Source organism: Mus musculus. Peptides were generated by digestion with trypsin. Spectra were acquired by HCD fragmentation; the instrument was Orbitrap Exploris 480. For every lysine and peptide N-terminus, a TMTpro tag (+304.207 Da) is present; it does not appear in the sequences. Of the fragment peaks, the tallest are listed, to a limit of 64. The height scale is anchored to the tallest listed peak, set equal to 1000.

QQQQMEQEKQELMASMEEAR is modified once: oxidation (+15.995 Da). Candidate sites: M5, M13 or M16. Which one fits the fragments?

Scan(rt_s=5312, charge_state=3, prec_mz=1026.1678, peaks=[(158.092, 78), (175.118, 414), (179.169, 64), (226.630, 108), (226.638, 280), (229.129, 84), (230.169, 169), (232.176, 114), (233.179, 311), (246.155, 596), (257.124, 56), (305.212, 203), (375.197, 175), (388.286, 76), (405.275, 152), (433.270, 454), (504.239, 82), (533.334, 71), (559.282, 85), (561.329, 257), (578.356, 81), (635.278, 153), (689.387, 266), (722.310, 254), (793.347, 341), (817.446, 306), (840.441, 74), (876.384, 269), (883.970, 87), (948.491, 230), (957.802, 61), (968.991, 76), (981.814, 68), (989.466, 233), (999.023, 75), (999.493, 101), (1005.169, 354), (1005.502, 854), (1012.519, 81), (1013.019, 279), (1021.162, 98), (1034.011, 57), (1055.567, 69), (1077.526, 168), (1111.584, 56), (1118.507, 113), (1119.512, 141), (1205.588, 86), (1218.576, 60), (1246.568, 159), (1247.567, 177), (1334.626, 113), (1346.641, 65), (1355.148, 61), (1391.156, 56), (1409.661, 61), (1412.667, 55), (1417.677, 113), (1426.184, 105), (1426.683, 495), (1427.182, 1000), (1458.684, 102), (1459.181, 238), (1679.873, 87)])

y5 at 635.278, y6 at 722.310 and y7 at 793.347 can be explained by M13 but not by M16. ion(s): b5 at 948.491, b6 at 1077.526 and b8 at 1334.626 | fits: M13 | does not fit: M5. The modification resides on M13; written in full, QQQQMEQEKQELM(ox)ASMEEAR.

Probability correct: 99%
Identified fragments:
mz,ion
158.092,y1-NH3
175.118,y1
229.129,y2-NH3
246.155,y2
305.212,cleaved tag
375.197,y3
405.275,a1
433.270,b1
504.239,y4
533.334,a2
561.329,b2
635.278,y5
689.387,b3
722.310,y6
793.347,y7
817.446,b4
876.384,y8-CH4SO
883.970,b9++
948.491,b5
989.466,y9-CH4SO
1012.519,b11++
1077.526,b6
1118.507,y10-CH4SO
1119.512,y10-CH4SO isotope
1205.588,b7
1246.568,y11-CH4SO
1247.567,y11-CH4SO isotope
1334.626,b8